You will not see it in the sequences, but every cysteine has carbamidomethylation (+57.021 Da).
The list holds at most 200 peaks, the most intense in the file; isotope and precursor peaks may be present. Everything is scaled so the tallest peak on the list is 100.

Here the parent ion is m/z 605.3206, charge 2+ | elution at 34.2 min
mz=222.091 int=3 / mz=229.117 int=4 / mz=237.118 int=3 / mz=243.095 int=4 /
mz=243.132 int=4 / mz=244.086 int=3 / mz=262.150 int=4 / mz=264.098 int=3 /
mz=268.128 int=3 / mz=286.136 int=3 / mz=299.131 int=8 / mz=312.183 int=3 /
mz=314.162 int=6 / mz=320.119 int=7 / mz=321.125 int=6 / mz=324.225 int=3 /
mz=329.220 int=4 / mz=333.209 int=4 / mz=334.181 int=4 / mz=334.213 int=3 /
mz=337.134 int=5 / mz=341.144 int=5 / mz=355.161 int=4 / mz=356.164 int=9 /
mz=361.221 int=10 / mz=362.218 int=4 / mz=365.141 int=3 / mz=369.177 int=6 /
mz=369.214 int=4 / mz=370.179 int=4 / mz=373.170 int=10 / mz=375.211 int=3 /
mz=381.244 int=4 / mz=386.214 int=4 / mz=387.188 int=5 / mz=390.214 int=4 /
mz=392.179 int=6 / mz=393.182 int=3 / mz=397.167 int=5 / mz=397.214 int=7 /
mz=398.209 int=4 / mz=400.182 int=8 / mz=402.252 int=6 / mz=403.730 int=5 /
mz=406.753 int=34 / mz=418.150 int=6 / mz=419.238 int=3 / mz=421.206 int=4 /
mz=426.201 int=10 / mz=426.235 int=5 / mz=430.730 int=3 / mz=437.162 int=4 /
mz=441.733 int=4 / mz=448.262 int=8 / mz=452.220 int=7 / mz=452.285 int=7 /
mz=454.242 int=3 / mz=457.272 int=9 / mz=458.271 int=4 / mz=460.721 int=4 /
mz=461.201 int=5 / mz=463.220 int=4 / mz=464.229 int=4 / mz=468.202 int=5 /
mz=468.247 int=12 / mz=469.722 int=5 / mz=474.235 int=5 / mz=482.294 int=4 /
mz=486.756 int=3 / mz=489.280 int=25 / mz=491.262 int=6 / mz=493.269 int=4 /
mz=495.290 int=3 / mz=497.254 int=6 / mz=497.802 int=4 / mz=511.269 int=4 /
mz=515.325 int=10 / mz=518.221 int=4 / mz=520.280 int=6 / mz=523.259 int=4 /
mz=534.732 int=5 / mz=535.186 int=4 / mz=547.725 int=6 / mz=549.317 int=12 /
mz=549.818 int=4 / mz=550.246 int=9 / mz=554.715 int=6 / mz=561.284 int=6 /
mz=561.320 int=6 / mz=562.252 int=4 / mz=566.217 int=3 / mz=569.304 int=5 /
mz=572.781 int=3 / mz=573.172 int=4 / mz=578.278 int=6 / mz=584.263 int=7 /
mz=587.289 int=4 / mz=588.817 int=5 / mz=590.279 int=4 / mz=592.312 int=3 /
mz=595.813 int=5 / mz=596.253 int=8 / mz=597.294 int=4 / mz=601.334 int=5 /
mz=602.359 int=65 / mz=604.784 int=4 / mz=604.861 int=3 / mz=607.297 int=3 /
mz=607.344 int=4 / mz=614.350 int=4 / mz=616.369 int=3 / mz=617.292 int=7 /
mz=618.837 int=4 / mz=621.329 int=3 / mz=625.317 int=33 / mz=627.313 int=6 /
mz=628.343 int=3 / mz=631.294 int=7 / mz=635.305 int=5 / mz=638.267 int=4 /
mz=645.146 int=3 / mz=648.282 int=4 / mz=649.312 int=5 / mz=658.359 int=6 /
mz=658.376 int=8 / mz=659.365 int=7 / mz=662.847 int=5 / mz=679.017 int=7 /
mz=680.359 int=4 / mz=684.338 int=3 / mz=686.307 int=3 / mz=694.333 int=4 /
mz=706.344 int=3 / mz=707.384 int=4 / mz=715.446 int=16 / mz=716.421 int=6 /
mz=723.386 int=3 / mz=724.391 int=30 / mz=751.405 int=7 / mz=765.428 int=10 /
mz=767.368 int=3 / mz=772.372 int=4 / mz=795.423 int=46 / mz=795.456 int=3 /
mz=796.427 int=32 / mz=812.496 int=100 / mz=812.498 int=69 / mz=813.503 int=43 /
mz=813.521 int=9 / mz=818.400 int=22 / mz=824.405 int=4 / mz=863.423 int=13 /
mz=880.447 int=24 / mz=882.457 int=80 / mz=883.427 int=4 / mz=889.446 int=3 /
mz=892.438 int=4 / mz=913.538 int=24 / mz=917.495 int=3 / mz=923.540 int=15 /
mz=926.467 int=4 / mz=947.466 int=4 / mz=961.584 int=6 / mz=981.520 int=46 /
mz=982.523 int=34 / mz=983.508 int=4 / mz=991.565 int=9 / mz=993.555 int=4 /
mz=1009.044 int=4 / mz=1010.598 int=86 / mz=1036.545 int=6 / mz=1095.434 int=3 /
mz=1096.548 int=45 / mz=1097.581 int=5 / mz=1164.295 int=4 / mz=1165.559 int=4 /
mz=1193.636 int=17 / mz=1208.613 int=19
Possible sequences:
1. IDVSAVYEVSK (0.99)
Elemental formula: C54H88N12O19 | Calculated mass: 1208.6289 Da | Backbone bonds with an ion: 7 of 10 | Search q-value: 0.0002 | Protein: SIMPL family protein (CCNA_02378, A0A0H3CAI1) | Order not shown by the fragments: Y7-E8, V9-K11
Fragment annotation: 229.117 [b_2], 333.209 [y_3], 373.170 [int DVSA], 392.179 [int VYE], 393.182 [int VYE M+1], 397.214 [b_4-H2O], 398.209 [y_7^2], 421.206 [int SAVY], 441.733 [y_8^2], 463.220 [int AVYE], 468.247 [b_5-H2O], 491.262 [y_9^2], 607.297 [y_5-H2O], 625.317 [y_5], 724.391 [y_6], 795.423 [y_7], 796.427 [y_7 M+1], 882.457 [y_8], 981.520 [y_9], 982.523 [y_9 M+1], 1096.548 [y_10]
Further peaks fit a co-eluting peptide: ATGVDYSILGGR, 2+, precursor 604.82. Ions: 515.325 [y_5], 602.359 [y_6], 765.428 [y_7], 880.447 [y_8], 1036.545 [y_10]

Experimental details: The biological source of the sample is Caulobacter vibrioides NA1000. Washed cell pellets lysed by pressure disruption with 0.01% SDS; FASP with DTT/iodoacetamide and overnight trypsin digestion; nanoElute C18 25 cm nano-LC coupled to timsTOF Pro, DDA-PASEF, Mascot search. Conditions of this sample: strain: NA1000; material: whole cells. The proteins had been digested by trypsin. Acquisition was done on timsTOF Pro.